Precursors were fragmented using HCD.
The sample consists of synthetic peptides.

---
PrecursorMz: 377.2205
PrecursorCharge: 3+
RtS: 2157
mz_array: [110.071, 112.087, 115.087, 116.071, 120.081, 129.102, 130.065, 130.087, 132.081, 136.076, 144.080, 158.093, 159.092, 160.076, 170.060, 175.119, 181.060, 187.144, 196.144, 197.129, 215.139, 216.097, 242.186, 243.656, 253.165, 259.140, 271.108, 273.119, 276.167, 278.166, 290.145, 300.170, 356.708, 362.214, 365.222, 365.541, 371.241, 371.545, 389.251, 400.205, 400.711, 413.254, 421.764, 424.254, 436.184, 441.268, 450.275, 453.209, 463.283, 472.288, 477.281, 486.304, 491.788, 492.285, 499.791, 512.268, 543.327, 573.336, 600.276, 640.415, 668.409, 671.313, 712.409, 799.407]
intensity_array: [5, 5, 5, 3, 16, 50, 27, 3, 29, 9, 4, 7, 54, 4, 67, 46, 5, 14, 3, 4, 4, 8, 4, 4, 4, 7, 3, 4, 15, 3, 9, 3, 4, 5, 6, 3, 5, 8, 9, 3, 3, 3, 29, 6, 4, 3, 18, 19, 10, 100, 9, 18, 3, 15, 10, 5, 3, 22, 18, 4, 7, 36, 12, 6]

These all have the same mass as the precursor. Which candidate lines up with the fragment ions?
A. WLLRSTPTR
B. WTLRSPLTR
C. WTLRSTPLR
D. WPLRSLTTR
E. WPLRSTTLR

Answer: B

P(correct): 99%
Fragment ions: 472.288 = y8++ | 159.092 = imm W | 175.119 = y1 | 421.764 = y7++ | 573.336 = y5 | 486.304 = y4 | 276.167 = y2 | 187.144 = internal-TL-CO | 712.409 = y6-NH3 | 463.283 = y8-H2O++ | 389.251 = y3 | 371.545 = precursor-NH3+++ | 158.093 = y1-NH3 | 259.140 = y2-NH3 | 365.222 = y6++ | 112.087 = imm R-NH3 | 371.241 = y3-H2O | 197.129 = internal-TL-H2O | 243.656 = y4++ | 356.708 = y6-NH3++ | 215.139 = internal-TL | 413.254 = y7-NH3++ | 278.166 = y5-H2O++